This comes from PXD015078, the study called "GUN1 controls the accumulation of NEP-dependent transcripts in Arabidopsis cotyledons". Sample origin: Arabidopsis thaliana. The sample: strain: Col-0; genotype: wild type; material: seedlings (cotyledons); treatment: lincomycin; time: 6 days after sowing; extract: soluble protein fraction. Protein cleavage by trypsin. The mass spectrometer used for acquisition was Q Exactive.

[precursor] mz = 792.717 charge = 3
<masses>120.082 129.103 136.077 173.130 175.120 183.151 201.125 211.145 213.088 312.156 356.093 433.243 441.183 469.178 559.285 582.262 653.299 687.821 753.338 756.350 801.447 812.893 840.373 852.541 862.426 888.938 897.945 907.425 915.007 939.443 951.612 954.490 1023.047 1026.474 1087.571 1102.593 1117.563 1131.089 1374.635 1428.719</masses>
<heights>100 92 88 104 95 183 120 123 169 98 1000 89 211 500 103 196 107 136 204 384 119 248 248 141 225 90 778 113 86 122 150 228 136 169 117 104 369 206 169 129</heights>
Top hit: C[Pyro-carbamidomethyl]DPLIAVLHGGPHSVSPC[Carbamidomethyl]SFSR (confidence 0.70); something else (confidence 0.30)
Ions assigned: 356.09 b3, 897.95 y17²⁺, 469.18 b4, 756.35 y14²⁺, 812.89 y15²⁺, 840.37 y7, 954.49 y18²⁺, 862.43 y16²⁺, 441.18 a4, 753.34 y6, 582.26 b5, 183.15 internal-PL-CO, 1026.47 y9, 1374.64 y13, 213.09 internal-DP, 687.82 y13²⁺, 211.15 internal-PL, 939.44 y8, 653.30 b6, 120.08 F immonium, 175.12 y1, 888.94 y17-H2O²⁺